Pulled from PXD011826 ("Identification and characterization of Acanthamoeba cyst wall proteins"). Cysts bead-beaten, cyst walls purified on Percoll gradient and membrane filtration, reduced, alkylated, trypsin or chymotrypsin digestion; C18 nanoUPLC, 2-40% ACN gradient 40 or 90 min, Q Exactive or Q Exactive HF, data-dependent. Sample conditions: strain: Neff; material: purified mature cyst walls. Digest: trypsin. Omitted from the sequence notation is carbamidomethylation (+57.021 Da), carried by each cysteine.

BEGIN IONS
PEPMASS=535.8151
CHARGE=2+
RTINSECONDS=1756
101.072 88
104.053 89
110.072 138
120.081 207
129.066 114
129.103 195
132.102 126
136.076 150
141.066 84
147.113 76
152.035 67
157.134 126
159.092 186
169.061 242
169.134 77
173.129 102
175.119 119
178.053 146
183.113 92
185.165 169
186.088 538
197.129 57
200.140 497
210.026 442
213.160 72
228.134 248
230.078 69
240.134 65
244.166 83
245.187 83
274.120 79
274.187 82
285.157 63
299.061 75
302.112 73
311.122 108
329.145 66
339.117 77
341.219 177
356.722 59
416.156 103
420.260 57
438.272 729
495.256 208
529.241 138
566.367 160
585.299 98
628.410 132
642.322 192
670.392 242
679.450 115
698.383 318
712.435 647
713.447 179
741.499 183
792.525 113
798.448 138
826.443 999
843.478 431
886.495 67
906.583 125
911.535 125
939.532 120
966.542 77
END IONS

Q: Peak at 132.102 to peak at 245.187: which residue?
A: Taking the difference yields 113.085, in agreement with leucine or isoleucine (L/I), residue mass 113.084.

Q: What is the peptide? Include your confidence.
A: ALDREIQIL
Confidence in the match: very strong
Close rivals: none

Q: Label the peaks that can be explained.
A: y1 132.102 | y2 245.187 | y7 886.495 | b5 585.299 | b6 698.383 | b7 826.443 | b8 939.532 | a2 157.134 | a6 670.392 | a7 798.448 | a8 911.535 | imm(Q) 101.072

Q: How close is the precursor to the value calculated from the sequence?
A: The calculated m/z equals 535.8139; accordingly, the error equals +2.3 ppm.

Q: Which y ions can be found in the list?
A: y1, y2 and y7.